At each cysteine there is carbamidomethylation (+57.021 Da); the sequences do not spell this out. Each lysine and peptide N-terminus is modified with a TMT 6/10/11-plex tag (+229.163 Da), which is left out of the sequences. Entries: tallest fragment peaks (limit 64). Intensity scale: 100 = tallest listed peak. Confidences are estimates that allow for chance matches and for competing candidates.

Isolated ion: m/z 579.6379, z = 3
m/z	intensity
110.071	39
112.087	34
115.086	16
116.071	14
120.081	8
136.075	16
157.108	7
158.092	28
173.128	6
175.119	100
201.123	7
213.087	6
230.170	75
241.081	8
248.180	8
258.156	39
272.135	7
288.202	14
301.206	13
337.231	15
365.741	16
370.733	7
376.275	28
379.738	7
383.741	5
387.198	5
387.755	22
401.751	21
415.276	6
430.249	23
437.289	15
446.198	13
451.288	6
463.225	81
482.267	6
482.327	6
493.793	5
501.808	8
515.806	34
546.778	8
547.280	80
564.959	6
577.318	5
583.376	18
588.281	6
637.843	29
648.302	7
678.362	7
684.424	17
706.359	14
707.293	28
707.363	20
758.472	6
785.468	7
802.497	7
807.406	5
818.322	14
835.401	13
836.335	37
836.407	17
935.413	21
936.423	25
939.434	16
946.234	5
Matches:
  RLTTTVEEDSSNR (90%)
Mods: only the fixed ones | Theoretical neutral mass: 1735.8903 Da | Backbone bonds with an ion: 5 of 12 | Protein: Dynein regulatory complex protein 10 (DRC10, A8J0N6) | Precursor neutral mass: 1735.892 Da | Order taken from the database: R1-T5, E8-D9, S10-N12
Fragment annotation: Imm-R-17 = 112.087 | y1-18 = 157.108 | y1-17 = 158.092 | y1 = 175.119 | intact tag = 230.170 | y2-17 = 272.135 | b5^2 = 401.751 | y4-17 = 446.198 | b6^2 = 451.288 | y4 = 463.225 | b2-17 = 482.327 | b7^2 = 515.806 | b3-17 = 583.376 | b9^2 = 637.843 | b4-17 = 684.424 | y6 = 707.293 | b5-17 = 785.468 | b5 = 802.497 | y7-18 = 818.322 | y7 = 836.335 | y8 = 935.413 | y8+i = 936.423

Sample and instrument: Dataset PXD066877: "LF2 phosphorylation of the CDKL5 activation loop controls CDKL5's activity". organism=Chlamydomonas reinhardtii. Sample details: method: TMT 6-plex, Q Exactive Plus. Protein cleavage by trypsin. The data were collected using HCD fragmentation.